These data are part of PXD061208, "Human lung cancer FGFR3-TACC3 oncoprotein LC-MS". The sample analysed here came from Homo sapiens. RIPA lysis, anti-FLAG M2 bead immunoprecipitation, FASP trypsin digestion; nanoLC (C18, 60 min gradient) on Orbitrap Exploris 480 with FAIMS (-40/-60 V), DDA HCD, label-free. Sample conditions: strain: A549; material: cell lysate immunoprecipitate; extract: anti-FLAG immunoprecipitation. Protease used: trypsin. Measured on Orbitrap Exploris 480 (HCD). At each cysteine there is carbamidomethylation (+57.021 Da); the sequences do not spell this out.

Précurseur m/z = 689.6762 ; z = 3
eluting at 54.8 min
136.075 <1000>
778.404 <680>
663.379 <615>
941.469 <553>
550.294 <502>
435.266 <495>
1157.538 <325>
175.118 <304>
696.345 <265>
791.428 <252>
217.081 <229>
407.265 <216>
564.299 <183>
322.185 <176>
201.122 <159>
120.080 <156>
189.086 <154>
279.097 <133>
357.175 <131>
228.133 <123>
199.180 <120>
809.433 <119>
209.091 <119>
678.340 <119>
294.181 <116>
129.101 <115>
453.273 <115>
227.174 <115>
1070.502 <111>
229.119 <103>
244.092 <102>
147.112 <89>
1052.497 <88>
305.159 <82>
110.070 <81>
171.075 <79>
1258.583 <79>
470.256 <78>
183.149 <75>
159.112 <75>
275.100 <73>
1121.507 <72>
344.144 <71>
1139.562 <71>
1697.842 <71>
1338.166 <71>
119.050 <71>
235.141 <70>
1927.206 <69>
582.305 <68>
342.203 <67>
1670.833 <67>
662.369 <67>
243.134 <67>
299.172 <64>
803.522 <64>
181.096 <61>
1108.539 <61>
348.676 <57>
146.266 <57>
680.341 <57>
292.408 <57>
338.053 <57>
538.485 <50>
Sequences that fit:
#1 EPLLENLTSEYDLDLFR | secure, 99%
Chemical formula: C93H143N21O32
Precursor mass error: -6.8 ppm
Explained intensity: 77%
Cleavages seen: 13 of 16
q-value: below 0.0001
Order not fixed by the main ion series: E1-L4
Annotated peaks: 175.118 y1; 322.185 y2; 435.266 y3; 550.294 y4; 663.379 y5; 778.404 y6; 941.469 y7; 1070.502 y8; 1157.538 y9; 1258.583 y10; 453.273 b4; 582.305 b5; 696.345 b6; 809.433 b7; 305.159 y2-NH3; 1052.497 y8-H2O; 209.091 b2-H2O; 564.299 b5-H2O; 678.340 b6-H2O; 791.428 b7-H2O; 1108.539 b10-H2O; 171.075 internal TS-H2O; 189.086 internal TS; 199.180 internal LL-CO; 217.081 internal SE; 227.174 internal LL; 228.133 internal NL; 243.134 internal LE; 244.092 internal EN; 279.097 internal YD; 344.144 internal DLD; 357.175 internal LEN; 470.256 internal LLEN; 120.080 Imm-F; 136.075 Imm-Y